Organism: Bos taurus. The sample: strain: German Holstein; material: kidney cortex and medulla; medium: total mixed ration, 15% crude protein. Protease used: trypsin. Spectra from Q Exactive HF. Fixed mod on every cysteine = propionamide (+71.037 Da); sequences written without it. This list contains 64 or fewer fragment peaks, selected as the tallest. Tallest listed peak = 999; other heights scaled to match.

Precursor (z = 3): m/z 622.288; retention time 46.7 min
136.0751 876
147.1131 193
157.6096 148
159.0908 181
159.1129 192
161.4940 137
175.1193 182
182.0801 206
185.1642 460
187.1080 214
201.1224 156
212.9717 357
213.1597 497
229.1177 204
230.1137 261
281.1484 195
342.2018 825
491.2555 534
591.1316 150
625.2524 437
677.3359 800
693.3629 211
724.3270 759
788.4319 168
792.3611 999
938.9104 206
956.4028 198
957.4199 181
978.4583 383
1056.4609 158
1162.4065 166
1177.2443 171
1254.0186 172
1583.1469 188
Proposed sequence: EHTQEVYSVDWSQTR
Probability correct: 99%
Other possibilities: none close
Chemical formula: C80H117N23O29; Calculated monoisotopic mass: 1863.8388 Da; Explained intensity: 59%; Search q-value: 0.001; Protein match: Peroxin-7 (PEX7, A0AAA9T866); Protein positions: 109-123; Protein's organism: Bos taurus; Precursor neutral mass: 1863.842 Da
Peak labels: 175.1193 y(1) | 491.2555 y(4) | 677.3359 y(5) | 792.3611 y(6) | 978.4583 y(8) | 625.2524 b(5) | 724.3270 b(6) | 956.4028 b(8)-H2O | 1056.4609 b(9)-NH3 | 159.1129 int SV-CO | 187.1080 int SV | 201.1224 int EV-CO | 229.1177 int EV | 230.1137 int TQ | 136.0751 imm Y | 159.0908 imm W